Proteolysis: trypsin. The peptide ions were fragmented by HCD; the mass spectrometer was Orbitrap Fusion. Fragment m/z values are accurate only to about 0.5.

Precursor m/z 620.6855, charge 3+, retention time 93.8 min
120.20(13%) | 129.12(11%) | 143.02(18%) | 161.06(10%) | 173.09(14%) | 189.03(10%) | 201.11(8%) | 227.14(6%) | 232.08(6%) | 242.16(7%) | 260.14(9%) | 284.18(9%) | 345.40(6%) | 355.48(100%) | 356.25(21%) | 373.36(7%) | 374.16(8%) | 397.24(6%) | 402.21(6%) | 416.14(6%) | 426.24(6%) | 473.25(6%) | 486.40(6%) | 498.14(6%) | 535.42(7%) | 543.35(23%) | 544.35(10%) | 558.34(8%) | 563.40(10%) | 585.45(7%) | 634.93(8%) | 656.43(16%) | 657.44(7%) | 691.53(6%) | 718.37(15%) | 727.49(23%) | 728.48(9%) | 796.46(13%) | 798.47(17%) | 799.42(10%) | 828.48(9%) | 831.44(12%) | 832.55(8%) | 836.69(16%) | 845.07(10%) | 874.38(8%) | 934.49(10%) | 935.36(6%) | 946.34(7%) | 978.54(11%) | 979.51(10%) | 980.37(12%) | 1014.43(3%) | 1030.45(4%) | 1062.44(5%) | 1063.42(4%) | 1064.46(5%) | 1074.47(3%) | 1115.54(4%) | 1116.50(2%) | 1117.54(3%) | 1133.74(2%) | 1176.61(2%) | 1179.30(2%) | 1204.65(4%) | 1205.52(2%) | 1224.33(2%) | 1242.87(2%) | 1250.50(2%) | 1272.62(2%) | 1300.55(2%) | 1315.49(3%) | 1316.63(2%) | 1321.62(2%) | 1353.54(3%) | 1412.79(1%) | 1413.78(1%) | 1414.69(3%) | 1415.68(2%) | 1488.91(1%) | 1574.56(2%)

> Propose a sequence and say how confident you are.
1. STPREFLCQAALGLILK (99%)

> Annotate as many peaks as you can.
260.14 y2+ | 373.36 y3+ | 486.40 y4+ | 543.35 y5+ | 656.43 y6+ | 727.49 y7+ | 798.47 y8+ | 836.69 y15++ | 189.03 b2+ | 718.37 b6+ | 831.44 b7+ | 416.14 b7++ | 934.49 b8+ | 1062.44 b9+ | 1204.65 b11+ | 129.12 y1-H2O+ | 242.16 y2-H2O+ | 1115.54 b10-H2O+ | 161.06 a2+ | 120.20 imm F | 544.35 y5+ M+1 | 657.44 y6+ M+1 | 728.48 y7+ M+1 | 799.42 y8+ M+1 | 832.55 b7+ M+1 | 935.36 b8+ M+1 | 1063.42 b9+ M+1 | 1205.52 b11+ M+1